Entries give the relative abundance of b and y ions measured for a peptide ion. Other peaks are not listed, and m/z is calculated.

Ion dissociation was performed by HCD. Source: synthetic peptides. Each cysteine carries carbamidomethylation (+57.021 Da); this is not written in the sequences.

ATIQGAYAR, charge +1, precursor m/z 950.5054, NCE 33
173.092	11 [b2]
175.119	100 [y1]
246.156	7 [y2]
409.219	14 [y3]
414.235	16 [b4]
471.256	25 [b5]
537.278	22 [y5]
542.293	32 [b6]
665.337	11 [y6]
705.357	19 [b7]
778.421	9 [y7]

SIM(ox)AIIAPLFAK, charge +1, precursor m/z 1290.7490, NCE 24
575.355	100 [y5]
645.364	27 [b6]
646.392	39 [y6]
716.401	24 [b7]
759.476	17 [y7]
926.538	19 [b9]
1073.606	23 [b10]
1144.643	27 [b11]

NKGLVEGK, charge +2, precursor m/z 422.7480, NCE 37
147.113	45 [y1]
204.134	100 [y2]
243.145	11 [b2]
300.167	8 [b3]
333.177	45 [y3]
365.727	6 [y7++]
413.251	6 [b4]
432.245	26 [y4]
512.319	2 [b5]
545.329	13 [y5]
602.351	71 [y6]
730.446	8 [y7]

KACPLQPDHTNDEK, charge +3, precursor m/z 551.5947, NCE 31
147.113	46 [y1]
200.139	7 [b2]
276.155	60 [y2]
360.170	24 [b3]
372.170	8 [y6++]
457.223	20 [b4]
478.209	33 [y8++]
524.256	7 [b9++]
570.307	41 [b5]
606.273	17 [y5]
647.307	32 [y11++]
689.314	100 [b12++]
698.365	24 [b6]
727.322	8 [y12++]
743.332	18 [y6]
753.836	9 [b13++]
762.841	6 [y13++]
858.359	8 [y7]
910.445	19 [b8]
955.412	100 [y8]

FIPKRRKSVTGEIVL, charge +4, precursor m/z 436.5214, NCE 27
132.102	48 [y1]
231.170	4 [y2]
261.160	3 [b2]
467.277	13 [b12+++]
473.284	1 [y9++]
504.972	7 [b13+++]
507.322	1 [b8++]
537.995	2 [b14+++]
607.380	1 [b10++]
635.891	1 [b11++]
700.412	100 [b12++]
756.954	60 [b13++]

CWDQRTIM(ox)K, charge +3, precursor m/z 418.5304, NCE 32
147.113	65 [y1]
294.148	26 [y2]
332.694	11 [y5++]
347.117	21 [b2]
373.656	4 [b5++]
396.723	100 [y6++]
407.232	7 [y3]
424.179	10 [b6++]
454.237	91 [y7++]
462.144	25 [b3]
508.280	9 [y4]
547.277	19 [y8++]
792.440	6 [y6]
847.352	6 [b6]
907.467	7 [y7]
960.436	5 [b7]

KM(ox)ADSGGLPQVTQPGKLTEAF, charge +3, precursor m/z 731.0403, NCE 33
166.086	57 [y1]
237.123	23 [y2]
276.138	3 [b2]
347.175	2 [b3]
366.166	2 [y3]
388.684	2 [b8++]
431.737	9 [y8++]
437.210	10 [b9++]
462.202	5 [b4]
467.214	1 [y4]
501.240	20 [b10++]
549.234	2 [b5]
550.774	7 [b11++]
580.298	1 [y5]
601.298	6 [b12++]
606.255	1 [b6]
663.277	17 [b7]
665.327	1 [b13++]
708.380	9 [y13++]
708.393	9 [y6]
742.364	1 [b15++]
765.414	5 [y7]
776.361	100 [b8]
806.412	1 [b16++]
862.467	65 [y8]
862.954	2 [b17++]
865.460	1 [y17++]
873.413	2 [b9]
913.477	1 [b18++]
990.525	2 [y9]
1001.472	17 [b10]
1091.573	7 [y10]
1100.541	4 [b11]
1190.642	3 [y11]
1201.588	2 [b12]
1329.647	2 [b13]

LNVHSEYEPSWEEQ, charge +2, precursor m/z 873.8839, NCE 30
147.076	69 [y1]
228.134	7 [b2]
276.119	14 [y2]
405.162	8 [y3]
464.262	18 [b4]
535.251	5 [b9++]
551.294	15 [b5]
578.767	3 [b10++]
591.241	9 [y4]
671.807	3 [b11++]
680.336	21 [b6]
736.328	6 [b12++]
775.326	29 [y6]
800.849	5 [b13++]
843.400	25 [b7]
972.442	100 [b8]
1069.495	4 [b9]
1156.527	19 [b10]
1342.606	11 [b11]
1471.649	12 [b12]
1600.691	5 [b13]

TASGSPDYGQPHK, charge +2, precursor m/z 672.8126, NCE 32
147.113	7 [y1]
173.092	55 [b2]
260.124	10 [b3]
284.172	9 [y2]
317.146	5 [b4]
365.188	2 [y6++]
381.224	68 [y3]
404.178	9 [b5]
422.701	1 [y7++]
471.227	57 [y8++]
509.283	2 [y4]
514.743	11 [y9++]
543.254	3 [y10++]
566.305	20 [y5]
586.770	14 [y11++]
599.760	1 [b12++]
616.257	1 [b7]
622.289	4 [y12++]
729.368	35 [y6]
779.321	1 [b8]
844.395	13 [y7]
941.448	100 [y8]
964.401	1 [b10]
1028.480	12 [y9]
1085.501	17 [y10]
1172.533	34 [y11]
1198.512	1 [b12]
1243.570	1 [y12]

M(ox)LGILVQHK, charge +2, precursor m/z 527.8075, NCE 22
147.113	11 [y1]
261.127	78 [b2]
284.172	18 [y2]
318.148	25 [b3]
397.748	11 [y7++]
412.230	21 [y3]
431.232	38 [b4]
454.290	3 [y8++]
454.755	3 [b8++]
511.299	38 [y4]
544.316	17 [b5]
624.383	72 [y5]
643.385	11 [b6]
737.467	21 [y6]
771.443	5 [b7]
794.488	100 [y7]
907.572	7 [y8]
908.502	9 [b8]

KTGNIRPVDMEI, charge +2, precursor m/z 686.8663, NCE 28
132.102	11 [y1]
230.150	9 [b2]
261.145	6 [y2]
392.185	7 [y3]
401.214	2 [b4]
433.764	3 [b8++]
491.277	37 [b9++]
514.298	3 [b5]
556.798	23 [b10++]
621.319	100 [b11++]
670.399	21 [b6]
703.333	13 [y6]
859.434	11 [y7]
866.521	6 [b8]
972.518	5 [y8]
981.548	20 [b9]
1086.561	5 [y9]
1112.588	11 [b10]
1143.583	30 [y10]
1241.631	9 [b11]
1244.630	43 [y11]